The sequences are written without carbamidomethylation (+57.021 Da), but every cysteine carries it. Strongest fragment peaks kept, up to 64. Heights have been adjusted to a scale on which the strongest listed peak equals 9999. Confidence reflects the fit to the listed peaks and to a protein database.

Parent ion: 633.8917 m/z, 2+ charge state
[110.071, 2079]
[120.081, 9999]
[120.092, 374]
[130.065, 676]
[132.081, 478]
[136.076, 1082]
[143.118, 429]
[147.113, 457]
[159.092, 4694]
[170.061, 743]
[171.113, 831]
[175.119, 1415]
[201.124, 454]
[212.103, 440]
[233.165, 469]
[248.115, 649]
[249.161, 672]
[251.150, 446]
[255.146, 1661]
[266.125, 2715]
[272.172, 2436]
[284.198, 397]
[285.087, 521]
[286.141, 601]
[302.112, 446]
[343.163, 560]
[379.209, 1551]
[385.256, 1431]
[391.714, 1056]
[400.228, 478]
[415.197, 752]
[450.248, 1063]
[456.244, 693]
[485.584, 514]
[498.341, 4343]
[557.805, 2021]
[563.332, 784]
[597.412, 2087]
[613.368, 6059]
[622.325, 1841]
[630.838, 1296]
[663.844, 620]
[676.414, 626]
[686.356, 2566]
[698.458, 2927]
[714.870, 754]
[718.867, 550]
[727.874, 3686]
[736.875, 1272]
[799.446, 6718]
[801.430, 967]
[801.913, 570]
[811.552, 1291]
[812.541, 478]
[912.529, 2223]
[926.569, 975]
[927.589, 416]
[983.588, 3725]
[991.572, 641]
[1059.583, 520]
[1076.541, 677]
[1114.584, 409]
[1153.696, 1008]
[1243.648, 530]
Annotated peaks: [(175.12, "y(1)"), (597.41, "y(5)"), (698.46, "y(6)"), (926.57, "y(8)"), (983.59, "y(9)"), (1153.70, "y(11)"), (171.11, "b(2)"), (284.20, "b(3)"), (456.24, "b(5)"), (143.12, "a(2)")]
Putative peptide: LGLGDITPLLVR
Confidence in the match: firm
PTMs: none; Bond coverage: 8 of 11; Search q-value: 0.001
Likely also present: GAHLAIIHTAEEQTFLWDLLPR (4+), giving b(3) 266.13, y(2) 272.17, b(4) 379.21, y(3) 385.26, b(5) 450.25, y(4) 498.34, b(6) 563.33, y(5) 613.37, b(7) 676.41, y(6) 799.45, y(7) 912.53, b(12) 1243.65

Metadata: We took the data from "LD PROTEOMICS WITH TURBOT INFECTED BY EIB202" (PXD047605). Organism(s): Scophthalmus maximus. Sample details: material: liver lipid droplets; time: 48 hours post-injection; treatment: PBS injection (control). Proteins were subjected to digestion with trypsin. The instrument was Q Exactive HF, and the fragmentation method was HCD.